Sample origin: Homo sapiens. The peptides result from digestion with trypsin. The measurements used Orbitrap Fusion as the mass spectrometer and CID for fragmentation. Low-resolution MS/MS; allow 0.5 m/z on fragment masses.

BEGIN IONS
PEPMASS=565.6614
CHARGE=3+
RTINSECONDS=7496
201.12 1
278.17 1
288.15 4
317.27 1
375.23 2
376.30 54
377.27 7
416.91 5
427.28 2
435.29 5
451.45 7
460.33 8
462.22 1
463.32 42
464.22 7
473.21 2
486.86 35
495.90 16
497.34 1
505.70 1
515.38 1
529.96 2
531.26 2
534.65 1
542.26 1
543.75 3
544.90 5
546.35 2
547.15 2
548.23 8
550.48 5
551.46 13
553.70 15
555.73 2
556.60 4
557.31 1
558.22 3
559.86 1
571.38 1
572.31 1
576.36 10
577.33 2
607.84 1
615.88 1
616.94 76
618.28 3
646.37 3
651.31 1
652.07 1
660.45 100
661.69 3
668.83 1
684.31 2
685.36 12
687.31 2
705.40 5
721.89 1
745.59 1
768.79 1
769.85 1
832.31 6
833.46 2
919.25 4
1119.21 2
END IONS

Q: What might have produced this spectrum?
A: (tmt)-SPSAIFSAELSK(tmt) - confident, 99%

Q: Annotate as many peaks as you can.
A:
- y_1, 376.30
- y_1 M+1, 377.27
- b_6^2, 416.91
- b_7^2, 460.33
- y_2, 463.32
- y_2 M+1, 464.22
- b_8-H2O^2, 486.86
- b_8^2, 495.90
- b_9-H2O^2, 551.46
- y_8-NH3^2 or y_8-H2O^2, 553.70
- y_3, 576.36
- y_3 M+1, 577.33
- b_10^2, 616.94
- b_11^2, 660.45
- b_5, 685.36
- y_4, 705.40
- b_6, 832.31
- b_6 M+1, 833.46

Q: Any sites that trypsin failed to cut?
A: Count: 0.

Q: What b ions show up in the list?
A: b5, b6, b7, b8, b10 and b11.

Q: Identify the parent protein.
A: Reticulon-4 (RTN4, Q9NQC3), residues 991 to 1002.